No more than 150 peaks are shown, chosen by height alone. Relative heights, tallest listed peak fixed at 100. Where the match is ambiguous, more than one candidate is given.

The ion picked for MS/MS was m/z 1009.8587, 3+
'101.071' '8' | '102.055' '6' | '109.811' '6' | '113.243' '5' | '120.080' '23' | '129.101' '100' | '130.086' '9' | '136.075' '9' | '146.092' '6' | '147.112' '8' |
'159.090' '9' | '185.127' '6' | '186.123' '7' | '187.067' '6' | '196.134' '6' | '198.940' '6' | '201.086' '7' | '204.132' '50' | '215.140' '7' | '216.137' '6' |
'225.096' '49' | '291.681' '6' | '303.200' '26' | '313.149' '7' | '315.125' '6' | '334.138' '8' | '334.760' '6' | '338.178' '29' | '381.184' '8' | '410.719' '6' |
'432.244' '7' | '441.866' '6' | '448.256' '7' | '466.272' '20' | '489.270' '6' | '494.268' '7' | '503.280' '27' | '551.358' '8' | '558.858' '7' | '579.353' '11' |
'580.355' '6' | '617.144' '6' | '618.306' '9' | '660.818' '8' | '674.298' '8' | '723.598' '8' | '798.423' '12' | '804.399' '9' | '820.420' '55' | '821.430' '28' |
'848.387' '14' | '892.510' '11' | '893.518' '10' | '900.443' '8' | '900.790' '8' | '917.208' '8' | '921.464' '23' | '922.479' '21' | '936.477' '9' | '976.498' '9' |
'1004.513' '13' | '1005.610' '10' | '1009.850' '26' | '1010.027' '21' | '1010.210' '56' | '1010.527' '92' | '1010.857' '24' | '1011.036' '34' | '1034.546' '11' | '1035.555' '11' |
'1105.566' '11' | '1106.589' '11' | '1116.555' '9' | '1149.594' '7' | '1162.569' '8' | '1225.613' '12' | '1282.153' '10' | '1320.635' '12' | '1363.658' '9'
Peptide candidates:
#1 IKSHIAEILQQEGFITGWKTEDAEVGK | 0.99
Formula: C136H215N35O43
Monoisotopic mass: 3026.5713 Da
Share of listed intensity explained: 38%
Protein: Small ribosomal subunit protein uS8 (rpsH, P49399)
Protein's organism: Streptomyces coelicolor
Observed mass: 3026.554 Da
Order not shown by the fragments: I1-H4, A6-I8, Q10-I15, T16-G17, T20-E21
Annotated peaks:
m/z 101.071: immonium Q
m/z 102.055: immonium E
m/z 120.080: immonium F
m/z 129.101: y1-H2O
m/z 130.086: y1-NH3
m/z 147.112: y1
m/z 159.090: immonium W
m/z 186.123: y2-H2O
m/z 204.132: y2
m/z 303.200: y3
m/z 334.138: int EGF
m/z 338.178: int SHI
m/z 432.244: y4
m/z 448.256: b4-H2O
m/z 466.272: b4
m/z 503.280: y5
m/z 579.353: b5
m/z 580.355: b5 M+1
m/z 618.306: y6
m/z 660.818: y12++
m/z 848.387: y8
m/z 892.510: b8
m/z 893.518: b8 M+1
m/z 976.498: y9
m/z 1005.610: b9
m/z 1116.555: y20-NH3++
m/z 1162.569: y10
m/z 1320.635: y12

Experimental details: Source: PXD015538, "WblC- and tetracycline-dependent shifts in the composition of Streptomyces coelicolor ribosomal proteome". The sample originates from Streptomyces coelicolor A3(2). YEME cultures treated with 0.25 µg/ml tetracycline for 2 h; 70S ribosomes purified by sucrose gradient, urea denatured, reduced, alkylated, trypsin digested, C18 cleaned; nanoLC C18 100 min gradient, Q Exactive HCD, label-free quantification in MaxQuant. Experimental condition: strain: A3(2); material: 70S ribosome fraction; genotype: wild type; treatment: untreated. Proteolysis: trypsin. Instrument and fragmentation method: Q Exactive, HCD.